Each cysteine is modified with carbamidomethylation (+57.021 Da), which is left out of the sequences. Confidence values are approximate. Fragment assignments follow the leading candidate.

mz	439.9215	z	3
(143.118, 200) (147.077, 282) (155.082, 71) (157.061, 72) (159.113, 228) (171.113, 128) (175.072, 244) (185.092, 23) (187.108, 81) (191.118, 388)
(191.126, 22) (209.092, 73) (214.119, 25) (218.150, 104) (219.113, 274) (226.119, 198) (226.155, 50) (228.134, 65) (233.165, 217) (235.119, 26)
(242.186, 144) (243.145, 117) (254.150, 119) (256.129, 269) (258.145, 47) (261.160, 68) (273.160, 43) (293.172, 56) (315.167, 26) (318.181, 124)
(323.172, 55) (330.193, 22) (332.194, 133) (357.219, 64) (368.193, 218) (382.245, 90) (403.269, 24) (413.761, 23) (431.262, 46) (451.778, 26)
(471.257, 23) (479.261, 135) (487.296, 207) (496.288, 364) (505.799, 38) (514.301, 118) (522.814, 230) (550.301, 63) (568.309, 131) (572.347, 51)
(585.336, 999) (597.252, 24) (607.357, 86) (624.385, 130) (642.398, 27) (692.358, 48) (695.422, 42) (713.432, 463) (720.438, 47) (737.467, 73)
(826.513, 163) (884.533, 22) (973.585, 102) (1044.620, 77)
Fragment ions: {"218.150": "y2 +KA", "332.194": "y3 +N", "431.262": "y4 +V", "585.336": "y6 +PG", "293.172": "y6 2+", "713.432": "y7 +K", "357.219": "y7 2+", "826.513": "y8 +I", "413.761": "y8 2+", "973.585": "y9 +F", "487.296": "y9 2+", "1044.620": "y10 +A", "522.814": "y10 2+", "572.347": "y11 2+ +V", "175.072": "b2 +SS", "315.167": "y3-NH3", "471.257": "y5-NH3", "568.309": "y6-NH3", "514.301": "y10-NH3 2+", "607.357": "y12-NH3 2+", "157.061": "b2-H2O", "256.129": "b3-H2O", "147.077": "a2", "143.118": "VA-CO internal", "155.082": "PG internal", "159.113": "SV-CO internal", "171.113": "VA internal", "187.108": "SV internal", "191.118": "AF-CO internal", "214.119": "VN internal", "219.113": "AF internal", "226.155": "KP internal", "233.165": "FI-CO internal", "242.186": "IK internal", "243.145": "NK internal", "254.150": "PGV internal", "258.145": "SVA internal", "261.160": "FI internal", "318.181": "VAF internal", "368.193": "PGVN internal", "382.245": "KPGV internal", "496.288": "PGVNK internal"}
Peptide matches:
  SSVAFIKPGVNKA	0.99
Formula: C60H100N16O17; Intensity explained: 85%; Species: Mus musculus; Residues whose order the peaks leave open: P8-G9, K12-A13

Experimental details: Measurement was carried out with no protease digestion. Note that the instrument was Q Exactive.